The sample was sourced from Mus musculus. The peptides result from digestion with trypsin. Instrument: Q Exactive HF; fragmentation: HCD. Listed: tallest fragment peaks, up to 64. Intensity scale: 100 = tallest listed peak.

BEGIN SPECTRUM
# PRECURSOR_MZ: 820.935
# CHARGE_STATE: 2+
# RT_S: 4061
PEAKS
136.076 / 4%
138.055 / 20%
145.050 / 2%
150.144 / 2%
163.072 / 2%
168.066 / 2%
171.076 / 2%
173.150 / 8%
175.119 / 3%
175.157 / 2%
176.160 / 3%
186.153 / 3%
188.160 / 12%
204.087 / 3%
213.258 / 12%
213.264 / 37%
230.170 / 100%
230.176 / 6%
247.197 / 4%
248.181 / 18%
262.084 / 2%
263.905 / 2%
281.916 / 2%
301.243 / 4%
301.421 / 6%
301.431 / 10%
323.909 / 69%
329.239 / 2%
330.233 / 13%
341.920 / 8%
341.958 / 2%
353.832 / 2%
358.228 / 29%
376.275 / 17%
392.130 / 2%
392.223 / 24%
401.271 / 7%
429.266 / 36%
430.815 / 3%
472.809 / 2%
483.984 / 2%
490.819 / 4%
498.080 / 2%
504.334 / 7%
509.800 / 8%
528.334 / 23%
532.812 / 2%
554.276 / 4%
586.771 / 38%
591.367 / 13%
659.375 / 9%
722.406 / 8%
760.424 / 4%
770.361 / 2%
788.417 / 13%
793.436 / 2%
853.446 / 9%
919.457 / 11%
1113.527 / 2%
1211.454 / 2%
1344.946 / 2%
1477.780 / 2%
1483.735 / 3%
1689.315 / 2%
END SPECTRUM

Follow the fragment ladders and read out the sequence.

With m/z 820.935 and charge 2+, the precursor has a neutral mass of 1639.855 Da.

y series, read from the C-terminus, starting from water plus a proton (19.018):
y1 376.275: +357.257 = K(+229.16)
y2 504.334: +128.059 = Q
y3 591.367: +87.033 = S
y4 722.406: +131.039 = M
y5 853.446: +131.040 = M
y7 1113.527: +260.081 = possibly E + M (order not shown)
Delta mass, final y ion to intact peptide (MH+): 527.34 = a gap of unknown composition

b series, read from the N-terminus, starting from a proton (1.007):
b1 358.228: +357.221 = Q with the terminal +229.16
b2 429.266: +71.038 = A
b3 528.334: +99.068 = V
b4 659.375: +131.041 = M
b5 788.417: +129.042 = E
b6 919.457: +131.040 = M

Record: peptide (tmt)-QAVMEMMSQK(tmt), matched; mass 1639.850 Da, calculated.

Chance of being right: 0.99
Peak annotations: y1 = 376.275, y2 = 504.334, y3 = 591.367, y4 = 722.406, y5 = 853.446, y7 = 1113.527, b1 = 358.228, b2 = 429.266, b3 = 528.334, b4 = 659.375, b5 = 788.417, b6 = 919.457, a1 = 330.233, a2 = 401.271, a5 = 760.424, int MEM = 392.130, whole tag = 230.170